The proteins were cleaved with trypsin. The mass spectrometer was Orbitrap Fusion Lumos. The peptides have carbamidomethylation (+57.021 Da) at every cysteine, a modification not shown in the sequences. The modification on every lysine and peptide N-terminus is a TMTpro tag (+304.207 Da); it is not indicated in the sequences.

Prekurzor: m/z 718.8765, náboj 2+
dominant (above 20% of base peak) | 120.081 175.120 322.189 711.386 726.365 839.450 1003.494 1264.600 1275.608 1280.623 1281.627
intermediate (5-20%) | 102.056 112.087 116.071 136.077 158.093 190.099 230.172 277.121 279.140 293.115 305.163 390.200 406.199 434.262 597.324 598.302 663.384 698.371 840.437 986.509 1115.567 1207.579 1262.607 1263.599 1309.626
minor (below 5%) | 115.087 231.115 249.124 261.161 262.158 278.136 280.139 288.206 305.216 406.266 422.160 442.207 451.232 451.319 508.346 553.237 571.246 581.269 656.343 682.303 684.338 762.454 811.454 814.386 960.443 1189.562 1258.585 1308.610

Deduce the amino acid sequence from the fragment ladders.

The precursor appears at m/z 718.8765 with charge 2+; its neutral mass is 1435.738 Da.

From a start of water plus a proton (19.018), the y ions read from the C-terminal end:
y1 175.120: +156.102 = R
y2 322.189: +147.069 = F
y3 451.232: +129.043 = E
y4 598.302: +147.070 = F
y5 711.386: +113.084 = L/I
y6 840.437: +129.051 = E
y7 1003.494: +163.057 = Y
Last y ion to whole peptide (MH+): 433.25 = E with the terminal +304.21

Stepping through the b ions from the N-terminus, beginning from a proton (1.007):
b1 434.262: +433.255 = E with the terminal +304.21
b2 597.324: +163.062 = Y
b3 726.365: +129.041 = E
b4 839.450: +113.085 = L/I
b6 1115.567: +276.117 = a gap, perhaps E + F
Remainder from the last b ion to MH+ minus water: 303.17 = a gap, perhaps F + R

Peptide: EYELFEFR | calculated mass: 1435.731 Da. Note that the steps do not separate L from I.

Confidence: 0.99
Matched peaks:
ion	m/z
y1	175.120
y2	322.189
y3	451.232
y4	598.302
y5	711.386
y6	840.437
y7	1003.494
b1	434.262
b2	597.324
b3	726.365
b4	839.450
b6	1115.567
y1-NH3	158.093
y2-NH3	305.163
y4-NH3	581.269
a1	406.266
a3	698.371
a4	811.454
int(FE-CO)	249.124
int(LF)	261.161
int(FE)	277.121
int(YE)	293.115
int(YEL)	406.199
Imm-E	102.056
Imm-R-NH3	112.087
Imm-F	120.081
Imm-Y	136.077
tag ion	305.216